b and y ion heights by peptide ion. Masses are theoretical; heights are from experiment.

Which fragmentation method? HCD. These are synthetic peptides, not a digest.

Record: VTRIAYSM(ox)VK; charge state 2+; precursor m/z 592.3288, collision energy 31
147.113	100	y1+
201.123	11	b2+
246.181	54	y2+
357.224	22	b3+
393.217	6	y3+
396.224	13	b7++
469.742	17	b8++
470.309	3	b4+
480.249	18	y4+
492.271	3	y8++
541.346	24	b5+
643.312	10	y5+
704.409	48	b6+
714.349	13	y6+
791.441	47	b7+
827.433	16	y7+
938.476	91	b8+
1037.545	53	b9+

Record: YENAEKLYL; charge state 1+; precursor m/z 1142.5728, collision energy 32
293.113	29	b2+
295.165	7	y2+
407.156	48	b3+
478.193	37	b4+
536.344	29	y4+
607.236	37	b5+
665.387	6	y5+
735.331	16	b6+
848.415	100	b7+
1011.478	29	b8+

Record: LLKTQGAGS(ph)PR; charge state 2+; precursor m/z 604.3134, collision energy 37
175.119	36	y1+
227.175	8	b2+
272.172	100	y2+
355.270	5	b3+
456.318	8	b4+
491.229	9	y9++
624.250	10	y6+
853.356	18	y8+
981.451	6	y9+

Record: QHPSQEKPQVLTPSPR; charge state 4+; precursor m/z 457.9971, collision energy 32
175.119	6	y1+
228.632	22	y4++
266.125	12	b2+
272.172	12	y2+
279.156	2	y5++
359.204	14	y3+
450.210	2	b4+
456.257	100	y4+
458.577	2	b12+++
466.733	2	b8++
530.762	7	b9++
557.304	35	y5+
578.268	2	b5+
580.296	15	b10++
636.838	2	b11++
670.388	4	y6+
707.311	5	b6+
994.568	1	y9+